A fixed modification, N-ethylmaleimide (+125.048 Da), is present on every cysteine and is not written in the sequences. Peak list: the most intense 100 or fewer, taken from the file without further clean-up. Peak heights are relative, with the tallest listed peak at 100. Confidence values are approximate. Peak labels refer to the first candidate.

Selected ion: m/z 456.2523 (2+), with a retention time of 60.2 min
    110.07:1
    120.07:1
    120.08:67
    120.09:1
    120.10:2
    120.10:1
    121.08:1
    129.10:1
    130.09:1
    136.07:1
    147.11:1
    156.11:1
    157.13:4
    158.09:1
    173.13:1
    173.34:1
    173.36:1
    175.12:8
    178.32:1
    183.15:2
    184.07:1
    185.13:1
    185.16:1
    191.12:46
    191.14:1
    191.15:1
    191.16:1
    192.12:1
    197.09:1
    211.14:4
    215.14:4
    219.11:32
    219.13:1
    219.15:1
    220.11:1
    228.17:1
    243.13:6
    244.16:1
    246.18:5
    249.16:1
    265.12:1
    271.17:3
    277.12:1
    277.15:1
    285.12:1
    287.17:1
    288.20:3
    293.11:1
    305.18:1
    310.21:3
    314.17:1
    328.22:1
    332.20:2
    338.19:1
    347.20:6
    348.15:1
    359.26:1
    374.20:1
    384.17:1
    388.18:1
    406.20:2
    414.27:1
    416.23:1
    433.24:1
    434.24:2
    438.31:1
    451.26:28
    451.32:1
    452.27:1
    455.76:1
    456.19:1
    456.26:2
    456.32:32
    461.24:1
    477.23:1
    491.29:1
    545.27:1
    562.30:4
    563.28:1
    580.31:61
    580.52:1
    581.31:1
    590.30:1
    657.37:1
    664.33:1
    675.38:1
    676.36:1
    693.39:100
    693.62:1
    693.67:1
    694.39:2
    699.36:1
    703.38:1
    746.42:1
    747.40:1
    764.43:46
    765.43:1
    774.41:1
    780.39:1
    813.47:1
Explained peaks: {"120.08": "imm F", "136.07": "imm Y", "157.13": "int. AI-CO", "158.09": "y1-NH3", "175.12": "y1", "185.13": "int. AI", "191.12": "a2", "215.14": "int. IE-CO", "219.11": "b2", "220.11": "b2 M+1", "243.13": "int. IE", "249.16": "int. YL-CO", "265.12": "int. EY-CO", "271.17": "y2-NH3", "277.15": "int. YL", "288.20": "y2", "293.11": "int. EY", "314.17": "int. AIE", "332.20": "b3", "338.19": "y5-H2O(2+)", "347.20": "y5(2+)", "374.20": "y6-NH3(2+)", "388.18": "int. IEY-H2O", "406.20": "int. IEY", "433.24": "a4", "434.24": "y3-NH3", "451.26": "y3", "452.27": "y3 M+1", "461.24": "b4", "477.23": "int. AIEY", "562.30": "y4-H2O", "563.28": "y4-NH3", "580.31": "y4", "581.31": "y4 M+1", "675.38": "y5-H2O", "676.36": "y5-NH3", "693.39": "y5", "694.39": "y5 M+1", "746.42": "y6-H2O", "747.40": "y6-NH3", "764.43": "y6", "765.43": "y6 M+1"}
Top candidate: FAIEYLR, 99%
Modified residues: none
Elemental formula: C44H66N10O11
Theoretical neutral mass: 910.4913 Da
Intensity explained: 86%
Bond coverage: 6 of 6
Measured neutral mass: 910.490 Da

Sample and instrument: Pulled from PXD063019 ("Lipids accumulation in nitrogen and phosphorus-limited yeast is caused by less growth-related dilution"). Species listed for the study: Yarrowia lipolytica and Rhodotorula toruloides. Recorded for this sample: strain: IFO0880; material: cells; method: label-free data-dependent acquisition, Orbitrap Fusion Lumos. Proteins were subjected to digestion with trypsin. Fragmented by HCD.